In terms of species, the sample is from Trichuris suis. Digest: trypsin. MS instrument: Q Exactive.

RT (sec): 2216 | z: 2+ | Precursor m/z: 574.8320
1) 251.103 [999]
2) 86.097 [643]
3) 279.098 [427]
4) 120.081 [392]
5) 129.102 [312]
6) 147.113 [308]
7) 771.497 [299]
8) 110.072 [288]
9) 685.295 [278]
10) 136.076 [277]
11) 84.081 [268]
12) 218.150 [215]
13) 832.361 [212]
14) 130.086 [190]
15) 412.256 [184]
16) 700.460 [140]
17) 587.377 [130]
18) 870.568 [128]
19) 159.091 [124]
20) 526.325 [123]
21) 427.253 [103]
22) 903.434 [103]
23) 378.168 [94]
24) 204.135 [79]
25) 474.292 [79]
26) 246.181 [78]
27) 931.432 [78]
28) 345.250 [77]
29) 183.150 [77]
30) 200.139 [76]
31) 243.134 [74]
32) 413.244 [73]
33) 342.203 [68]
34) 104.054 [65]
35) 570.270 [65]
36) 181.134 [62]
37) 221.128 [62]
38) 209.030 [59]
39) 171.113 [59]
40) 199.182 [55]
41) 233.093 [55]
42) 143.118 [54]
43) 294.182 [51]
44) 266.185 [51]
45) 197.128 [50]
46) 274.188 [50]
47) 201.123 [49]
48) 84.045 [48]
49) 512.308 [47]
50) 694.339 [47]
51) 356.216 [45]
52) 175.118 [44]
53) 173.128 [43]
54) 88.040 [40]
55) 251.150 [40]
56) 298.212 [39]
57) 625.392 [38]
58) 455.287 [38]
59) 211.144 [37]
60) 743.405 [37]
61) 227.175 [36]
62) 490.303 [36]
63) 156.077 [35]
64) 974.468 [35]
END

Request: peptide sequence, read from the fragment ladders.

Neutral mass 1147.649 Da (precursor m/z 574.8320, 2+).

y series, reading in from the C-terminus, initial value water plus a proton (19.018):
y1 147.113: +128.095 = K
y2 246.181: +99.068 = V
y3 345.250: +99.069 = V
y4 474.292: +129.042 = E
y5 587.377: +113.085 = L/I
y6 700.460: +113.083 = L/I
y7 771.497: +71.037 = A
y8 870.568: +99.071 = V
From the last y ion to the whole peptide (MH+): 278.09 = a gap that may be D + Y, or M + M(+15.99) (this step gives no order)

Beginning at a proton (1.007), read the b ions from the N-terminus:
b2 279.098: +278.091 = a gap that may be D + Y, or F + M, or M + M(+15.99) (this step gives no order)
b3 378.168: +99.070 = V

Result: <gap 278.091>VALLEVVK, incomplete where a mass is shown. Each L may be isoleucine.

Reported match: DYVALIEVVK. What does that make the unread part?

278.091 Da is DY, whose residues add up to 278.090.
Calculated mass 1147.649 Da; observed 1147.649 Da.

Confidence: very high
Matched peaks: 84.05 imm. E-H2O, 84.08 imm. K-NH3, 86.10 imm. L/I, 88.04 a1, 129.10 y1-H2O, 130.09 y1-NH3, 136.08 imm. Y, 143.12 int(VA-CO), 147.11 y1, 171.11 int(VA), 199.18 int(LI-CO), 227.18 int(LI), 243.13 int(IE), 246.18 y2, 251.10 a2, 279.10 b2, 298.21 int(ALI), 342.20 int(IEV), 345.25 y3, 356.22 int(LIE), 378.17 b3, 427.25 int(ALIE), 455.29 int(LIEV), 474.29 y4, 587.38 y5, 700.46 y6, 771.50 y7, 870.57 y8